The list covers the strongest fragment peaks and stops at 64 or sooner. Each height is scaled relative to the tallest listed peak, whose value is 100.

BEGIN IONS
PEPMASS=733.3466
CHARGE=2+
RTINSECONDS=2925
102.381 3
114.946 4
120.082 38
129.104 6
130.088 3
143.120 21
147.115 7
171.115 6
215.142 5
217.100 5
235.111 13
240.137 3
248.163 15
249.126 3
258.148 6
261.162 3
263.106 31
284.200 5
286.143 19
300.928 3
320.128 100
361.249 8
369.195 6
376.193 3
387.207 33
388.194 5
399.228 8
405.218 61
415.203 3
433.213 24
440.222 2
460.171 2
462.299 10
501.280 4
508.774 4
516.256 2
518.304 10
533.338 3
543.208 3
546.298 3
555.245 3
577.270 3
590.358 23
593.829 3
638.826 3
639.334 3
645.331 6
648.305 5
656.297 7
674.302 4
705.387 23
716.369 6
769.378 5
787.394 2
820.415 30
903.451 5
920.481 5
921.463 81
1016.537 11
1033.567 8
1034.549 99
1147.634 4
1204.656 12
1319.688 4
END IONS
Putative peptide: FEM[Oxidation]NTYEIFQK
Confidence: toss-up, 60%
Runners-up: something else - toss-up, 40%
Observed mass: 1464.679 Da
Ion assignments:
120.08,imm F
129.10,y1-H2O
130.09,y1-NH3
147.12,y1
249.13,a2
258.15,y2-NH3
405.22,y3-NH3
518.30,y4-NH3

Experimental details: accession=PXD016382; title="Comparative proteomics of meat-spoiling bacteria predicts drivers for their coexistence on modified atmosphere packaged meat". Sample conditions: material: bacterial cells; medium: meat simulation medium; time: exponential growth phase. Protease for the digest: trypsin. Precursors were fragmented using HCD; instrument: Q Exactive HF-X.